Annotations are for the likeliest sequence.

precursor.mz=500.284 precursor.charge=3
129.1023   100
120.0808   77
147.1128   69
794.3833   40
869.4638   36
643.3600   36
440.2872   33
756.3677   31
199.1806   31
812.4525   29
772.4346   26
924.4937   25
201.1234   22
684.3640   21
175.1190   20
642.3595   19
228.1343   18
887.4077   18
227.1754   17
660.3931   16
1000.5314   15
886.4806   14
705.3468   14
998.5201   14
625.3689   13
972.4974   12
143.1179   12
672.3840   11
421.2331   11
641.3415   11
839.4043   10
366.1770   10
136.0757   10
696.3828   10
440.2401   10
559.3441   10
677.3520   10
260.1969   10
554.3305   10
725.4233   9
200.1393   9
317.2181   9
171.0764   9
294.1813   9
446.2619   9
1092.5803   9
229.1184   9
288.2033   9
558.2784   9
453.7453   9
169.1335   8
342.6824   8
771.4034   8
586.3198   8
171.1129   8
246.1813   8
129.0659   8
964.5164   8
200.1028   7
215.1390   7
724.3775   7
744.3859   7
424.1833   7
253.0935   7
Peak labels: 147.1128 y1 +K, 260.1969 y2 +L, 672.3840 y5 +HQF, 586.3198 b6, 964.5164 b9 +LQH, 1092.5803 b10 +Q, 129.1023 y1-18, 120.0808 imm. F
Top candidate: GSAKELLQHQFLK (99%)
Modified residues: none; Share of listed intensity explained: 26%; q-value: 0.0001; Protein's organism: Rattus norvegicus; Measured neutral mass: 1497.830 Da; Stretches of unproven order: G1-L6, L7-Q8

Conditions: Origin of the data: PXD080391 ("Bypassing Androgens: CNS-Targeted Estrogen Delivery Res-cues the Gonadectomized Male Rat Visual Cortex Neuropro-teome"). The biological source of the sample is Rattus norvegicus. Sample details: strain: Brown Norway; material: visual cortex. Protein digestion was performed with trypsin. Spectra from Orbitrap Exploris 480.